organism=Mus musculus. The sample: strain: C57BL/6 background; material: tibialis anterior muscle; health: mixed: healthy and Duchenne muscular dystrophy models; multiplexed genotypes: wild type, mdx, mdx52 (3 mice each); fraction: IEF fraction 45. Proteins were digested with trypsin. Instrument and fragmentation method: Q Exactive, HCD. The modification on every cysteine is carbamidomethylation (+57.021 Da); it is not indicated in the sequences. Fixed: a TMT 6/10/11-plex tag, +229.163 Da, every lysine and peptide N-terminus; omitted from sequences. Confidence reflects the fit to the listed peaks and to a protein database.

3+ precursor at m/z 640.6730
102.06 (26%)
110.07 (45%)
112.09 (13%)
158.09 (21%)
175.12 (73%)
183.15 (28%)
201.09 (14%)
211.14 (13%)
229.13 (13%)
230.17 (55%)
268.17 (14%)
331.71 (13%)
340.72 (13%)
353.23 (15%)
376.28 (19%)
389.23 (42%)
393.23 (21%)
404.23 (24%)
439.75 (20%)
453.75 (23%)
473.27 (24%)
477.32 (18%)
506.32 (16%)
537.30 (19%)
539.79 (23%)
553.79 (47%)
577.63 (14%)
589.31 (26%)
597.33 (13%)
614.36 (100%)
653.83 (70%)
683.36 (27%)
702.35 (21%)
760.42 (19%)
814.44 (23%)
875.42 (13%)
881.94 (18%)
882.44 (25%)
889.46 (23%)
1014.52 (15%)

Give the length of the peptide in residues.
Residues: 15.

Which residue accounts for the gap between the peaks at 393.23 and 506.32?
The gap comes to 113.09. The residue that fits is leucine or isoleucine (L/I), residue mass 113.08.

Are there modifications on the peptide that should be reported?
No, there is none to report.

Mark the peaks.
614.36: y6 | 175.12: y1 | 653.83: b9++ | 230.17: cleaved tag | 553.79: b7++ | 389.23: b4++ | 183.15: internal PL-CO | 102.06: immonium E | 589.31: b8++ | 404.23: y4 | 453.75: b5++ | 814.44: y8 | 889.46: b5-NH3 | 158.09: y1-NH3 | 393.23: b1 | 702.35: b10++ | 760.42: b4-NH3 | 506.32: b2 | 1014.52: y10 | 201.09: internal EA | 268.17: internal PLG | 211.14: internal PL | 331.71: b3++ | 112.09: immonium R-NH3 | 229.13: y2-NH3 | 597.33: y6-NH3

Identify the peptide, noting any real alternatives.
YLRDEAEAEPLGTAR
How sure: very high

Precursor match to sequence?
Error +1.1 ppm vs. calculated m/z 640.6723.

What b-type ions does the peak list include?
b1, b2, b3, b4, b5, b7, b8, b9 and b10.

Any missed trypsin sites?
The sequence shows 1: after R3.

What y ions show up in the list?
y1, y4, y6, y8 and y10.